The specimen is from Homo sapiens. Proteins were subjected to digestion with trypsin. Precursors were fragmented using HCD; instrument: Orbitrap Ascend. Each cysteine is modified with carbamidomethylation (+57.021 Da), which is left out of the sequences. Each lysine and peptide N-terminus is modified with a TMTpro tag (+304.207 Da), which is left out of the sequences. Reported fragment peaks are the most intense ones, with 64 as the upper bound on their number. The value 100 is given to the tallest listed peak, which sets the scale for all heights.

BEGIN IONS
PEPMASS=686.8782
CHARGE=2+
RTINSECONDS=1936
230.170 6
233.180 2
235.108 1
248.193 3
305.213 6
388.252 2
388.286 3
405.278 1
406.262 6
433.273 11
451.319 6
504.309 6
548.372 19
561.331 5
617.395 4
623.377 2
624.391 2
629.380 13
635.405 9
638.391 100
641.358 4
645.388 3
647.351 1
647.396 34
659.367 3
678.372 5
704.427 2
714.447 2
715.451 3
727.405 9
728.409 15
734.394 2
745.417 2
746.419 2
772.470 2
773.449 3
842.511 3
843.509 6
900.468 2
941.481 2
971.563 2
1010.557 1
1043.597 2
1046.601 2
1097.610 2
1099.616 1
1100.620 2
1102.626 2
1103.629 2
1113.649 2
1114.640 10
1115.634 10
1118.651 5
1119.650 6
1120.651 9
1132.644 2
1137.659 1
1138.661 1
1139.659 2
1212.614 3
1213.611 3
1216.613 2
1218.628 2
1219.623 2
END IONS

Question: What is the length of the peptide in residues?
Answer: It contains 7 residues.

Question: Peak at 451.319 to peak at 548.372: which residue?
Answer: With a residue mass of 97.053, proline (P) matches the gap of 97.053.

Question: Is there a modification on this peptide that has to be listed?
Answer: Yes, the peptide has phosphorylation on S5.

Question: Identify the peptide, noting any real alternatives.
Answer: QAGPS[+79.9663]PK
Chance of being right: 99%

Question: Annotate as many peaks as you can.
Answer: 451.32 y1, 548.37 y2, 433.27 b1, 504.31 b2, 561.33 b3, 617.40 y3-H3PO4, 714.45 y4-H3PO4, 842.51 y6-H3PO4, 641.36 b4-NH3, 727.41 b5-H3PO4, 405.28 a1, 305.21 whole tag

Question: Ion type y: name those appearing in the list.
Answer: y1 and y2.